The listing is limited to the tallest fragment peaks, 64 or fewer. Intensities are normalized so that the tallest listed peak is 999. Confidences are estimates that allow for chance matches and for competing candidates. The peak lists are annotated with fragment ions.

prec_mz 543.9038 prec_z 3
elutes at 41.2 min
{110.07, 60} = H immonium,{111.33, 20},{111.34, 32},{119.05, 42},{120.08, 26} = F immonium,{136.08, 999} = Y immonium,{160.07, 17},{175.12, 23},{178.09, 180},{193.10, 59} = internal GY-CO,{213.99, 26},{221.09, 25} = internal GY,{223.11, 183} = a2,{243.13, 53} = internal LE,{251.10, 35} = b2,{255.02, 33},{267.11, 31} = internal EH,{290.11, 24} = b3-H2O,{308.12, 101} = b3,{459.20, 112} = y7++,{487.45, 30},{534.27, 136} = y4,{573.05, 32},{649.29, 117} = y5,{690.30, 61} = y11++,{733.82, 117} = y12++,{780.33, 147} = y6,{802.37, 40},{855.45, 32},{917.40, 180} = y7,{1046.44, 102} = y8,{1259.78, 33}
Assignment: YSGYLEHMDRPFD - 99%
Mods: none
Backbone bonds with an ion: 8 of 12
Protein match: Inactive peptidyl-prolyl cis-trans isomerase FKBP6 (FKBP6, O75344)
Residues: 61-73
Protein's organism: Homo sapiens
Order taken from the database: Y4-L5, R10-D13

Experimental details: The sample originates from Homo sapiens. MS/MS fragmentation: HCD.